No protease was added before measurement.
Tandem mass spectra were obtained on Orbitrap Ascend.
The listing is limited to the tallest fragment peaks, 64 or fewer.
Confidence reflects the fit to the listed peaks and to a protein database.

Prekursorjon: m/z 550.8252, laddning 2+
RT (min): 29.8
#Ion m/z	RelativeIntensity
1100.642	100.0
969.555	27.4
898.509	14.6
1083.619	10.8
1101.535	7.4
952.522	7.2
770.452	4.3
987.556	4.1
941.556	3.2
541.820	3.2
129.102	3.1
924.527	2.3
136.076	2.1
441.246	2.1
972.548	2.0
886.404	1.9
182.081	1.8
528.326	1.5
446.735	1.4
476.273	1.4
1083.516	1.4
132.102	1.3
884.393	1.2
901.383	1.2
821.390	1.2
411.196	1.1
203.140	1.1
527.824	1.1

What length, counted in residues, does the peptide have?
9 amino acid residues.

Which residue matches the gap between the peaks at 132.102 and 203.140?
A residue mass of 71.037, that of alanine (A), matches the observed gap of 71.038.

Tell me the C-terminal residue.
Leucine or isoleucine, written L/I.

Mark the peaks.
132.102,y1+ +I
203.140,y2+ +A
972.548,y8+
528.326,b4+
770.452,b6+ +LE
898.509,b7+ +Q
969.555,b8+ +A
441.246,b7-NH3++
952.522,b8-NH3+
476.273,b8-H2O++
941.556,a8+
541.820,prec-H2O++
1100.642,prec+

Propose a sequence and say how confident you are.
KKRDLEQAI
Certainty: 99%

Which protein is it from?
Transcription factor p65 (RELA, Q04206), residues 122 to 130.

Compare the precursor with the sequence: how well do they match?
Taking 550.8248 as the calculated m/z, the error equals +0.8 ppm.

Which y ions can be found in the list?
y1, y2 and y8.